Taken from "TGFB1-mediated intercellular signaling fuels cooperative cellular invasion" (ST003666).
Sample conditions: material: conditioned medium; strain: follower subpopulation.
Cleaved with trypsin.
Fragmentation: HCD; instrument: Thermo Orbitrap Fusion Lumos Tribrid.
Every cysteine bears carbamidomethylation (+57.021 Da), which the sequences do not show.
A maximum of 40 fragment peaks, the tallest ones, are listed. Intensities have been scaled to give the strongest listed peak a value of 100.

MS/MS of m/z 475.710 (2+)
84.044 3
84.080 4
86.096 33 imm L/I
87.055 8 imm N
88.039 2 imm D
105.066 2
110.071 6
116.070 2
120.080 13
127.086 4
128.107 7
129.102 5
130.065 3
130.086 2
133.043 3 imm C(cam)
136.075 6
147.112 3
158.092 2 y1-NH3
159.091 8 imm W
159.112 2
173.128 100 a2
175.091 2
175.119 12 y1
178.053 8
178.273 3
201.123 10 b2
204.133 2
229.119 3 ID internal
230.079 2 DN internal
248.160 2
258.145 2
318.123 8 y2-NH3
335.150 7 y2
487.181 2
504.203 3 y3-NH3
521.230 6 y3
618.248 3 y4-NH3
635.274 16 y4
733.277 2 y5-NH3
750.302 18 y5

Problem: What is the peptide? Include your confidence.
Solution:
#1 SIDNWCR: near certain, 99%

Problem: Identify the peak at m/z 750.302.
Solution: m/z 750.302, ion y5, the last 5 residues (DNWCR), charge 1+.